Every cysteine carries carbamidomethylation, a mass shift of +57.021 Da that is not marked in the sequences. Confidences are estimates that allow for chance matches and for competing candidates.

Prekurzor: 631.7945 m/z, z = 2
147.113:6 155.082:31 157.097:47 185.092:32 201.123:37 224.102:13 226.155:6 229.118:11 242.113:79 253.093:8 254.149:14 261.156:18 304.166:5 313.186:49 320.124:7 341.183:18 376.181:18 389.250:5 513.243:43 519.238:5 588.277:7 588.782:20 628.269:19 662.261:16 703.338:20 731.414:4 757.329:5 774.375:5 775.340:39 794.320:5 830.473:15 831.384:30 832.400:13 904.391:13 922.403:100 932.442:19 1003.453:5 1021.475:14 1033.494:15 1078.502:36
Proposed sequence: SPGVFFDHDGGK (0.99)
Formula: C57H79N15O18
Calculated monoisotopic mass: 1261.5728 Da
Share of listed intensity explained: 72%
Cleavages seen: 10 of 11
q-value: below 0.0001
Protein: DNA-directed RNA polymerase subunit beta (rpoB, Q6MJ09)
Location: 170-181
Peak labels:
147.113:6(y1) 155.082:31(int. PG) 157.097:47(a2) 185.092:32(b2) 201.123:37(none) 224.102:13(b3-H2O) 226.155:6(none) 229.118:11(none) 242.113:79(b3) 253.093:8(int. DH) 254.149:14(int. PGV) 261.156:18(y3) 304.166:5(int. GVF) 313.186:49(a4) 320.124:7(none) 341.183:18(b4) 376.181:18(y4) 389.250:5(none) 513.243:43(y5) 519.238:5(none) 588.277:7(y11^2) 588.782:20(none) 628.269:19(y6) 662.261:16(none) 703.338:20(none) 731.414:4(none) 757.329:5(y7-H2O) 774.375:5(none) 775.340:39(y7) 794.320:5(none) 830.473:15(none) 831.384:30(none) 832.400:13(none) 904.391:13(y8-H2O) 922.403:100(y8) 932.442:19(none) 1003.453:5(y9-H2O) 1021.475:14(y9) 1033.494:15(none) 1078.502:36(y10)
Probable co-eluting peptide: DITTGAGNDIER (2+, m/z 631.30): 229.118 b2; 703.338 y6; 774.375 y7; 932.442 y9; 1033.494 y10

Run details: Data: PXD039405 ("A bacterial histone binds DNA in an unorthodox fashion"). The study tests whether the histone-fold protein Bd0055 is an abundant chromatin component in the predatory bacterium Bdellovibrio bacteriovorus. Label-free proteomics was done on whole cell extracts of attack-phase cells and on sucrose-gradient fractions (soluble top fraction versus nucleoid fraction) to measure protein abundance and nucleoid enrichment. This deposit holds whole cell extract runs and top-fraction runs, each in duplicate. Experimental condition: organism: Bdellovibrio bacteriovorus; material: cells; extract: whole cell extract; method: Q Exactive, HCD, 120 min gradient. The digestion used trypsin. The experiment used HCD for fragmentation.